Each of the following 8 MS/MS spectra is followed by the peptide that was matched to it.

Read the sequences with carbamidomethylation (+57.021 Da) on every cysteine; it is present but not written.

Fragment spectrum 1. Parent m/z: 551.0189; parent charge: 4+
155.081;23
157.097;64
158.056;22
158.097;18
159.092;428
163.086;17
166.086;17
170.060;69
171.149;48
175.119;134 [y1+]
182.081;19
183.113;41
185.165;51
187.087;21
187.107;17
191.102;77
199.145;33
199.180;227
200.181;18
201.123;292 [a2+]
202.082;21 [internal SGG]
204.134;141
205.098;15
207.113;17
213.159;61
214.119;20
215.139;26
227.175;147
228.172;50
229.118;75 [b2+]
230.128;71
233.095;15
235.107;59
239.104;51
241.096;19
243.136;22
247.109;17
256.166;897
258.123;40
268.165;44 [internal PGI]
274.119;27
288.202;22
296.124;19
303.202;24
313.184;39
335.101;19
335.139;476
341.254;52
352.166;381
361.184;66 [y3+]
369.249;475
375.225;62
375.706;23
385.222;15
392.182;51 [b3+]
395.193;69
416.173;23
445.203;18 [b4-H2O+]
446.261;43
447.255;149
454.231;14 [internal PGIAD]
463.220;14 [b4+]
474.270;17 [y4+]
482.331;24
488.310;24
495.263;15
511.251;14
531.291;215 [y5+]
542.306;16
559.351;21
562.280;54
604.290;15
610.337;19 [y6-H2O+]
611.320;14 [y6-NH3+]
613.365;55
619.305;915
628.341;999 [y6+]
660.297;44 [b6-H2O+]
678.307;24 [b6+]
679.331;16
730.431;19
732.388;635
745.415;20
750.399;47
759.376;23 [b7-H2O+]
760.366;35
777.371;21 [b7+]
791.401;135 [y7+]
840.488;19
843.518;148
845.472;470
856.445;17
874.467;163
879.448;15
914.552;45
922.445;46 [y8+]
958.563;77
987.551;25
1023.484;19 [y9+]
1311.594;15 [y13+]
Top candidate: DLYANTVLSGGSTMYPGIADR - secure, 98%
Monoisotopic mass: 2200.0470 Da
Intensity explained: 23%
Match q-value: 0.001
Residues whose order the peaks leave open: D1-L2, N5-T6, S9-S12, A19-D20

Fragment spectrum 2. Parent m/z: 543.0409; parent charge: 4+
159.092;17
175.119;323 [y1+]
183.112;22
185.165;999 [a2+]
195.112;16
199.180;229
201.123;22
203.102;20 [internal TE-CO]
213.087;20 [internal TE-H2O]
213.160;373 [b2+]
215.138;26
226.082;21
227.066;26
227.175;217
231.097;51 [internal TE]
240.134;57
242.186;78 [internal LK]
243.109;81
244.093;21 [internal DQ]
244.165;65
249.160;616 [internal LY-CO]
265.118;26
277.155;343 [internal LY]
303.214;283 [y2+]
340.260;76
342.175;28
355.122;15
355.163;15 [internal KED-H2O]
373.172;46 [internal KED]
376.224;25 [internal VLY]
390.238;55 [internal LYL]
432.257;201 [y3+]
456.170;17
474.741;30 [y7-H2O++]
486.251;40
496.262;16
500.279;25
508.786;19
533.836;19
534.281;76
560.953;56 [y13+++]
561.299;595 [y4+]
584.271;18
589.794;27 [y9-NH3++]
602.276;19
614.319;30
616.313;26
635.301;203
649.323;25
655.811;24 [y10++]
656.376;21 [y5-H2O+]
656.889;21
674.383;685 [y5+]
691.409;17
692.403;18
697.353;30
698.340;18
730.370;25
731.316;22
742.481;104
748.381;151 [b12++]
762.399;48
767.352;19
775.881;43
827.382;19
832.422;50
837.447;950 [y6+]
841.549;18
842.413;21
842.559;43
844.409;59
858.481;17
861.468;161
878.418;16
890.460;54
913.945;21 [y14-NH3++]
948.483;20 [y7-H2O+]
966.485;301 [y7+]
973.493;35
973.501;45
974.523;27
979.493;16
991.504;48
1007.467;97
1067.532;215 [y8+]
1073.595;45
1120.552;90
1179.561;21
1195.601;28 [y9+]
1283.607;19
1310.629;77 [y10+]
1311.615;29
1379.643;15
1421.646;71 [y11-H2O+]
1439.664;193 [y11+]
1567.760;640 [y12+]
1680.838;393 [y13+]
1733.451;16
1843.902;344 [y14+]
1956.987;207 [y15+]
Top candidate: IVLYLKEDQTEYLEEKR - secure, 99%
Monoisotopic mass: 2168.1365 Da
Intensity explained: 75%
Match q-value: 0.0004
Residues whose order the peaks leave open: I1-V2

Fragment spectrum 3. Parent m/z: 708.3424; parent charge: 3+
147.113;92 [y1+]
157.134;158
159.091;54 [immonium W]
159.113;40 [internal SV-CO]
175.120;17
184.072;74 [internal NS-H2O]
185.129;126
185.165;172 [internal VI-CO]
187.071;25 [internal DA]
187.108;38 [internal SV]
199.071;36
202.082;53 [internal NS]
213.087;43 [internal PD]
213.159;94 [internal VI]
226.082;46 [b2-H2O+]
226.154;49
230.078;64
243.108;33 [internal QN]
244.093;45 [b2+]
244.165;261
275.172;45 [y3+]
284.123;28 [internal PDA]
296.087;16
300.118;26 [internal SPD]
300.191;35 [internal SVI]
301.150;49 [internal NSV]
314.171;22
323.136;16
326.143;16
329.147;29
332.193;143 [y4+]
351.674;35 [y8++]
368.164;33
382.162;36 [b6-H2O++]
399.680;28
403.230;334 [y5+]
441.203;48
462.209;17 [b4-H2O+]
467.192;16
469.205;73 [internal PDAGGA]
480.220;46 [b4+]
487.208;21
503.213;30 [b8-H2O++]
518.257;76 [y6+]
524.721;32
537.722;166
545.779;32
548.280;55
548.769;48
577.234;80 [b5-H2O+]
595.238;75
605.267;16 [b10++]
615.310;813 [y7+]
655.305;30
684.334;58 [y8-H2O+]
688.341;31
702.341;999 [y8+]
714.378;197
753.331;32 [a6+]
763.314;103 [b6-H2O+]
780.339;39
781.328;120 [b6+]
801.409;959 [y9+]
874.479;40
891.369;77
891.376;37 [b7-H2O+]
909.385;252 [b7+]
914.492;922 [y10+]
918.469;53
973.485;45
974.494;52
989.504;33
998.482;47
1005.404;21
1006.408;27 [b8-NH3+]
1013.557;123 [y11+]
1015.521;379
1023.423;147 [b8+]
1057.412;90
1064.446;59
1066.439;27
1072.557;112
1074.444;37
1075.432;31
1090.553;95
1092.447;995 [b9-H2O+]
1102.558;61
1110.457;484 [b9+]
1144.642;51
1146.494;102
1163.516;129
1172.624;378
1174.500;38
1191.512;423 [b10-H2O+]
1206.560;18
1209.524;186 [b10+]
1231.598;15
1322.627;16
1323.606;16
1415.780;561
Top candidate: ENVHDWQNSVIVSPDAGGAK - secure, 99%
Monoisotopic mass: 2122.0079 Da
Intensity explained: 67%
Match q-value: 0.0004
Source protein: ribose-phosphate diphosphokinase (NEMVEDRAFT_v1g180130, A7RNC7)
Residues: 157-176
Residues whose order the peaks leave open: E1-N2, V3-H4, D5-W6, G18-A19

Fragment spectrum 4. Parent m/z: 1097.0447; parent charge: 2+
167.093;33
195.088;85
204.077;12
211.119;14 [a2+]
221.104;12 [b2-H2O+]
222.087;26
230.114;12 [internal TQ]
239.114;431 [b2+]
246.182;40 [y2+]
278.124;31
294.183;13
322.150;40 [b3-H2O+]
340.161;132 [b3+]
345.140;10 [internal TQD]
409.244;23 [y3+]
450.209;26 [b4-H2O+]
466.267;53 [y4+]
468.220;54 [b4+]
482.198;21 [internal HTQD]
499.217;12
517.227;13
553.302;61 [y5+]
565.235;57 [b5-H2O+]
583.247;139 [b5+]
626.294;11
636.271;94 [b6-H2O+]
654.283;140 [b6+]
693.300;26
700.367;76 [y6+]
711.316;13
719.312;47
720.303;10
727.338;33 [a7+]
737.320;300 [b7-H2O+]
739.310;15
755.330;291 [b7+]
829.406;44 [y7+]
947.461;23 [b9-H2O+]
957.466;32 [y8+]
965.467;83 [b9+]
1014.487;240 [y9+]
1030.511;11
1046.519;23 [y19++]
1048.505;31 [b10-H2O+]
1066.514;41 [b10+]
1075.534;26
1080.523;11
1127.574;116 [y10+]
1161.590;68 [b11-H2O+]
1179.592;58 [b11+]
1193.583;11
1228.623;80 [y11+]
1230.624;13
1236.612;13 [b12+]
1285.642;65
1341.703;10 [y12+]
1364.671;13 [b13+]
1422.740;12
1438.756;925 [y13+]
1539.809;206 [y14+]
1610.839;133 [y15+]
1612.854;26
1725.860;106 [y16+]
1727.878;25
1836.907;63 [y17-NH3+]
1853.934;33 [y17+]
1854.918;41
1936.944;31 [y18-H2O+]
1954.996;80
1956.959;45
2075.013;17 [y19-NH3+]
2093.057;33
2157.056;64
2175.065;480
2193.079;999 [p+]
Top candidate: THTQDATPLTLGQEFSGYVK - secure, 99%
Monoisotopic mass: 2192.0750 Da
Intensity explained: 81%
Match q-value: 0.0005
Source protein: fumarate hydratase (NEMVEDRAFT_v1g237597, A7SYK1)
Residues: 222-241
Residues whose order the peaks leave open: V19-K20

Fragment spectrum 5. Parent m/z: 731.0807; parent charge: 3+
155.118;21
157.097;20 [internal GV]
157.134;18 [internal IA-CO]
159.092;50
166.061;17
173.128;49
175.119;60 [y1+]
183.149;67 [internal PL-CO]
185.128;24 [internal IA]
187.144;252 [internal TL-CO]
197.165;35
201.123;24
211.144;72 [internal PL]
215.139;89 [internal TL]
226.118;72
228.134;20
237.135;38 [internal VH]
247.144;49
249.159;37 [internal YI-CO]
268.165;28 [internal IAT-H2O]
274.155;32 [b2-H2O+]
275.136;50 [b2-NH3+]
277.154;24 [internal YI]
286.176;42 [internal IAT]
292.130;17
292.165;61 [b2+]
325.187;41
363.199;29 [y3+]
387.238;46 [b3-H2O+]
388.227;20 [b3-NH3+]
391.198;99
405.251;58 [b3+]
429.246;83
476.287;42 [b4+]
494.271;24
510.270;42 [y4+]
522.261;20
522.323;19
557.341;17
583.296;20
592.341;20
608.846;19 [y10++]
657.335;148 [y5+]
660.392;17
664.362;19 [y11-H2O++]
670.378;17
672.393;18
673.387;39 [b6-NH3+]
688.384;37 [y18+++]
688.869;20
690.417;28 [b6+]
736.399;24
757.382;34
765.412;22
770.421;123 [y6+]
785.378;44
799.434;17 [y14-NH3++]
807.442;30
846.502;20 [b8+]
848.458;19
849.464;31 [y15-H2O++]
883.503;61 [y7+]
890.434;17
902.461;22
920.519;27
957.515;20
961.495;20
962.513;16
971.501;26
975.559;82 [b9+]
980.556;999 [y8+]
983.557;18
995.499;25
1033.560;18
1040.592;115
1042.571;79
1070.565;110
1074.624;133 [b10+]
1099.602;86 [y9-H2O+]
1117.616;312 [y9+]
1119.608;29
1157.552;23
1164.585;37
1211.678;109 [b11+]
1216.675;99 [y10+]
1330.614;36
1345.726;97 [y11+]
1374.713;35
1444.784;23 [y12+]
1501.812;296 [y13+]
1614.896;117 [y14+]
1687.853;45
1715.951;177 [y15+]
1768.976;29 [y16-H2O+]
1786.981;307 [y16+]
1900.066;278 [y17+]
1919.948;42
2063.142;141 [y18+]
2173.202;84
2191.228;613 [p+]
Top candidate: KYIATLGVEVHPLIFFTSR - secure, 99%
Monoisotopic mass: 2190.2201 Da
Intensity explained: 76%
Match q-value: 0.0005
Source protein: GTP-binding nuclear protein (NEMVEDRAFT_v1g170199, A7SG05)
Residues: 38-56
Residues whose order the peaks leave open: T17-S18

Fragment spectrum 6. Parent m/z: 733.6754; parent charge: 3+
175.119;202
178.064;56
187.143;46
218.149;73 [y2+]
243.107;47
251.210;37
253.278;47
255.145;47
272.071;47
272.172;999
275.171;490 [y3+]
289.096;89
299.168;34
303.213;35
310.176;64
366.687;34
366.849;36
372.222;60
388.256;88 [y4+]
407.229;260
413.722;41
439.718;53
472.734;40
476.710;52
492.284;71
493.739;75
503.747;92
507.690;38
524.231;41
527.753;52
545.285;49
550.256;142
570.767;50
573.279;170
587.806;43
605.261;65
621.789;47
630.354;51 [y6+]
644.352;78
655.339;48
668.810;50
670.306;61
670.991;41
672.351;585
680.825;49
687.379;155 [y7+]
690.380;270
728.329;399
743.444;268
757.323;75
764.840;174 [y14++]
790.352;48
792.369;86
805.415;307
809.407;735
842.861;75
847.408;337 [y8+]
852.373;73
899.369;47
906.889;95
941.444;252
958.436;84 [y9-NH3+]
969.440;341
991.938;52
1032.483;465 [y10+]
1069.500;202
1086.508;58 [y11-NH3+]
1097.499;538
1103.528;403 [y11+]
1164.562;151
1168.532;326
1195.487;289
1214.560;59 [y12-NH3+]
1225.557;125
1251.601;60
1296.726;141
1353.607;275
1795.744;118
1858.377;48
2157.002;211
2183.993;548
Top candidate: [Acetyl]-MREIVHCQAGQCGNQIGAK - secure, 99%
Monoisotopic mass: 2198.0143 Da
Intensity explained: 19%
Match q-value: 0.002
Residues whose order the peaks leave open: M1-V5, H6-Q8, G10-Q11, N14-Q15, A18-K19

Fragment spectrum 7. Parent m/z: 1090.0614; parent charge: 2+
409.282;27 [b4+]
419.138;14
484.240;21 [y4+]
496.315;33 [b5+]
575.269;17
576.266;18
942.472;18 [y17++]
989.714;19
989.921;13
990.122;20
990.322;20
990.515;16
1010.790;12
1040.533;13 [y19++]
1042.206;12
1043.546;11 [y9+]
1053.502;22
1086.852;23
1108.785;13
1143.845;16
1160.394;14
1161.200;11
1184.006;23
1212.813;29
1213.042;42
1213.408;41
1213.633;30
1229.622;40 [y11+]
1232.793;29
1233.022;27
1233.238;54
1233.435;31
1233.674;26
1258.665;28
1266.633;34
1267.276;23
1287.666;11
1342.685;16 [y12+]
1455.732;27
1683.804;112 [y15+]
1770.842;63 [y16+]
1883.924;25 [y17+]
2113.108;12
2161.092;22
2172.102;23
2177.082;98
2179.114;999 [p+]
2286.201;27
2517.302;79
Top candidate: VPVISPDEIGEIFDAISYSK - probable, 90%
Monoisotopic mass: 2178.1096 Da
Intensity explained: 58%
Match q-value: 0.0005
Source protein: Aminopeptidase (NEMVEDRAFT_v1g113714, A7SCU3)
Residues: 392-411
Residues whose order the peaks leave open: P2-V3, P6-E8, G10-E11, I12-I16, S17-K20

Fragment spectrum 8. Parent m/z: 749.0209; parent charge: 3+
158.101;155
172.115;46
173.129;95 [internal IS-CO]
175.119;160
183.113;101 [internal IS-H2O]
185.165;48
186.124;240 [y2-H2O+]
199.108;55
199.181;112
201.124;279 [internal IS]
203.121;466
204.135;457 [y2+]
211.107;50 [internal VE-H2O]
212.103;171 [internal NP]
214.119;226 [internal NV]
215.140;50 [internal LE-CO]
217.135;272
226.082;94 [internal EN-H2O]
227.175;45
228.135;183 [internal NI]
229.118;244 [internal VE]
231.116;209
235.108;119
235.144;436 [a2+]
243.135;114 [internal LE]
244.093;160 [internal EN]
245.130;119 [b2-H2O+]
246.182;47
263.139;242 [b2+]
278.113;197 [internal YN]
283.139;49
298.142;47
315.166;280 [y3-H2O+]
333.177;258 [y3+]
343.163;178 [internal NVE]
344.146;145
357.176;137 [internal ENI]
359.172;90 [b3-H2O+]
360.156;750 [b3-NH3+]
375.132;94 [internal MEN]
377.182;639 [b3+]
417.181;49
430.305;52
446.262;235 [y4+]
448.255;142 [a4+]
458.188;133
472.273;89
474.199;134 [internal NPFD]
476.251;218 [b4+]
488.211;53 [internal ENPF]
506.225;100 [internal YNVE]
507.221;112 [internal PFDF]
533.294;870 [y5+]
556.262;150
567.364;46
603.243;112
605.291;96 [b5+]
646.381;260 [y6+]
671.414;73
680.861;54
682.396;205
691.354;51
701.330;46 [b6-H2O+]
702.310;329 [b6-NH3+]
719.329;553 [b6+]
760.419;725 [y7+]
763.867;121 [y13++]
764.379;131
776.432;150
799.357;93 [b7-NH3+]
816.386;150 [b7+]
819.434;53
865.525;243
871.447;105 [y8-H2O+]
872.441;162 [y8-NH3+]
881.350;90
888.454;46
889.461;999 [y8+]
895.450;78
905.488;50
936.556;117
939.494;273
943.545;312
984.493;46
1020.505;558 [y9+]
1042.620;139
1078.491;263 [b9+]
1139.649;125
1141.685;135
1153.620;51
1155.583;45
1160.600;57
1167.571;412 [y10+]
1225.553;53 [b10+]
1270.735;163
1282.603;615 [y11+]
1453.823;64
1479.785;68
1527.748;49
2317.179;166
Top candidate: VYNVENPFDFMENISLEGK - secure, 99%
Monoisotopic mass: 2244.0409 Da
Intensity explained: 70%
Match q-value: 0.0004
Residues whose order the peaks leave open: V1-Y2, G18-K19

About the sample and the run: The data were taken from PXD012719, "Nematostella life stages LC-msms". Sample from Nematostella vectensis. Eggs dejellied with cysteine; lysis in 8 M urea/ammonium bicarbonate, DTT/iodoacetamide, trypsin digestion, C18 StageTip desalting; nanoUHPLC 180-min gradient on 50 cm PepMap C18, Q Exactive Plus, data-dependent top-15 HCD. Protein cleavage by trypsin. The software merged each recognised isotope cluster into one peak at charge 1.